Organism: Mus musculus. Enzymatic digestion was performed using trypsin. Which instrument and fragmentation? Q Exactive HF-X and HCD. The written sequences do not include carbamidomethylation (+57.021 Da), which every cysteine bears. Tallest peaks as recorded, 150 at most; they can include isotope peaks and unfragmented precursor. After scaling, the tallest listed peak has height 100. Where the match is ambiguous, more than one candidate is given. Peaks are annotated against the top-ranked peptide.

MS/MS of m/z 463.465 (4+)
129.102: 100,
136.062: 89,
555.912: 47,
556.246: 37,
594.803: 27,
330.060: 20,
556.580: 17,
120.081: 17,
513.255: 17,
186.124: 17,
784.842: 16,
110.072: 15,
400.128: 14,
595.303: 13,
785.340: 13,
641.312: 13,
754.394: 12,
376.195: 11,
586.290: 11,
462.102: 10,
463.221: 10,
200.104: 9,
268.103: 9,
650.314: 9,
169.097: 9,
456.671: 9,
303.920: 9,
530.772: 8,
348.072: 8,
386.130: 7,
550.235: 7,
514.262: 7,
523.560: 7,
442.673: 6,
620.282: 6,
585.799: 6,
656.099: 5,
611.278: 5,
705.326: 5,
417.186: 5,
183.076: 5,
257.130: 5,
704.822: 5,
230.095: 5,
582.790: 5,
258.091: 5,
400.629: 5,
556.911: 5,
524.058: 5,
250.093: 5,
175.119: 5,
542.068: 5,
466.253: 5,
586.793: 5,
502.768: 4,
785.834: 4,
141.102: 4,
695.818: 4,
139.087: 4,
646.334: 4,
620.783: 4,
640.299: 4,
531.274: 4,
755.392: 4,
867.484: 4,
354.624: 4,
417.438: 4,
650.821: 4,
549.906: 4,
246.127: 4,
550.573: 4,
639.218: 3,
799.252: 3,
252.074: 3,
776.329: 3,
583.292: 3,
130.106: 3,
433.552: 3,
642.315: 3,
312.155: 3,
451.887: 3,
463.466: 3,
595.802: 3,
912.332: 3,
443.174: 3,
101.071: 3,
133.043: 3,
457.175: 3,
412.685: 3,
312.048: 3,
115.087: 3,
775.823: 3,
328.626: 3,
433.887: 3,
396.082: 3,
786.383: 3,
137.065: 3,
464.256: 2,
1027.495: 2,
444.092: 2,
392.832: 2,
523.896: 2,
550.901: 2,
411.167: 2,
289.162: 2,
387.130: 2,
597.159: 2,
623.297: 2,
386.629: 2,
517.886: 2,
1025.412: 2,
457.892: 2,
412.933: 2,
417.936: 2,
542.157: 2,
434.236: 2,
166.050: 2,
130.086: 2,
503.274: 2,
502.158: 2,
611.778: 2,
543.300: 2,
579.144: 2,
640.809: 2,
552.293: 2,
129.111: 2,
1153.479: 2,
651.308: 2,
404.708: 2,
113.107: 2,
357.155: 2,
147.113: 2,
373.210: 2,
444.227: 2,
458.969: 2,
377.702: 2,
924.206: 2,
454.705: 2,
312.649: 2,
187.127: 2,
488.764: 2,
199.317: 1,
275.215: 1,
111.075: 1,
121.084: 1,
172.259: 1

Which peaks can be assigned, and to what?
555.912 is y13 3+ | 556.246 is y13 3+ iso1 | 556.580 is y13 3+ iso2 | 513.255 is y4 | 186.124 is b2 | 784.842 is y12 2+ | 110.072 is immonium H | 785.340 is y12 2+ iso1 | 641.312 is y5 | 754.394 is y6 | 376.195 is y3 | 169.097 is b2-NH3 | 514.262 is y4 iso1 | 523.560 is y12 3+ | 705.326 is y11 2+ iso1 | 417.186 is y13 4+ | 257.130 is y4 2+ | 704.822 is y11 2+ | 582.790 is y9 2+ | 556.911 is y13 3+ iso3 | 175.119 is y1 | 695.818 is y11-H2O 2+ | 640.299 is y10 2+ | 755.392 is y6 iso1 | 867.484 is y7 | 417.438 is y13 4+ iso1 | 639.218 is int(PCEDH) | 799.252 is int(PCEDHC) | 776.329 is y12-NH3 2+ | 583.292 is y9 2+ iso1 | 642.315 is y5 iso1 | 312.155 is y5-H2O 2+ | 463.466 is parent 4+ | 101.071 is immonium Q | 133.043 is immonium C(cam) | 775.823 is y12-H2O 2+ | 1027.495 is y8 | 523.896 is y12 3+ iso1 | 289.162 is y2 | 387.130 is int(PCE) | 623.297 is y5-H2O | 434.236 is y7 2+ | 502.158 is int(PCED) | 458.969 is parent-H2O 4+ | 377.702 is y6 2+ | 312.649 is y5-NH3 2+ | 187.127 is b2 iso1 | 111.075 is immonium H iso1

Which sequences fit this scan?
GKPCEDHCILQHSNR 99%